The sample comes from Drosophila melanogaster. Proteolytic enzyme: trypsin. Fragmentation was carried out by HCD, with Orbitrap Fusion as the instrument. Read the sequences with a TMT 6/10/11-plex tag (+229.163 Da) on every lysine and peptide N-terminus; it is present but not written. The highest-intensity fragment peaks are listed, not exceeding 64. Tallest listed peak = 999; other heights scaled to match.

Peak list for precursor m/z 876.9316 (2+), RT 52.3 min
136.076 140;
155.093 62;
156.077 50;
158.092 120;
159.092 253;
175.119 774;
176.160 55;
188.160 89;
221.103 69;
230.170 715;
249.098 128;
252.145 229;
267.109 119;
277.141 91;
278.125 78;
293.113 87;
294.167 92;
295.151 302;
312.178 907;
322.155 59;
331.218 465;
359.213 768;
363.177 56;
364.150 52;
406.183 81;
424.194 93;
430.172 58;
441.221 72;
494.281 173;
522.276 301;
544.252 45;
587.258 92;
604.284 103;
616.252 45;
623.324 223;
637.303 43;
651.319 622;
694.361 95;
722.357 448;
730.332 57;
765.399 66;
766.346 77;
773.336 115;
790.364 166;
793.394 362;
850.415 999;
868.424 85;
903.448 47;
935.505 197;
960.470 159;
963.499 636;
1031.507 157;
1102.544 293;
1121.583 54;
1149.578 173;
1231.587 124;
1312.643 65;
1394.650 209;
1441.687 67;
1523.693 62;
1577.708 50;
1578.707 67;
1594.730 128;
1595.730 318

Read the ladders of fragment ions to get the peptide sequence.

Neutral precursor mass: 1751.849 Da, from m/z 876.9316 at charge 2+.

The y ions, taken from the C-terminus, build up from water plus a proton (19.018):
y1 175.119: +156.101 = R
y2 312.178: +137.059 = H
y3 441.221: +129.043 = E
y4 604.284: +163.063 = Y
y5 790.364: +186.080 = W
y6 903.448: +113.084 = L/I
y7 960.470: +57.022 = G
y8 1031.507: +71.037 = A
y9 1102.544: +71.037 = A
y10 1231.587: +129.043 = E
y11 1394.650: +163.063 = Y
From the last y ion up to MH+: 358.21 = E with the terminal +229.16

Start at 1.007 (a proton) and follow the b series from the N-terminus:
b1 359.213: +358.206 = E with the terminal +229.16
b2 522.276: +163.063 = Y
b3 651.319: +129.043 = E
b4 722.357: +71.038 = A
b5 793.394: +71.037 = A
b6 850.415: +57.021 = G
b7 963.499: +113.084 = L/I
b8 1149.578: +186.079 = W
b9 1312.643: +163.065 = Y
b10 1441.687: +129.044 = E
Difference between MH+ less water and the last b ion: 293.16 = a gap that could be H + R

So the match is EYEAAGIWYEHR, and its mass works out to 1751.847 Da. The mass differences alone cannot distinguish L from I.

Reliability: near certain
Matched peaks:
175.119 y1 +R
312.178 y2 +H
441.221 y3 +E
604.284 y4 +Y
790.364 y5 +W
903.448 y6 +I
960.470 y7 +G
1031.507 y8 +A
1102.544 y9 +A
1231.587 y10 +E
1394.650 y11 +Y
359.213 b1 +E
522.276 b2 +Y
651.319 b3 +E
722.357 b4 +A
793.394 b5 +A
850.415 b6 +G
963.499 b7 +I
1149.578 b8 +W
1312.643 b9 +Y
1441.687 b10 +E
158.092 y1-NH3
294.167 y2-H2O
295.151 y2-NH3
424.194 y3-NH3
587.258 y4-NH3
773.336 y5-NH3
331.218 a1
494.281 a2
623.324 a3
694.361 a4
765.399 a5
935.505 a7
1121.583 a8
868.424 precursor-NH3++
249.098 int(EH-H2O)
267.109 int(EH)
293.113 int(YE)
364.150 int(YEA)
430.172 int(YEH)
616.252 int(WYEH)
136.076 immonium Y
159.092 immonium W
230.170 intact tag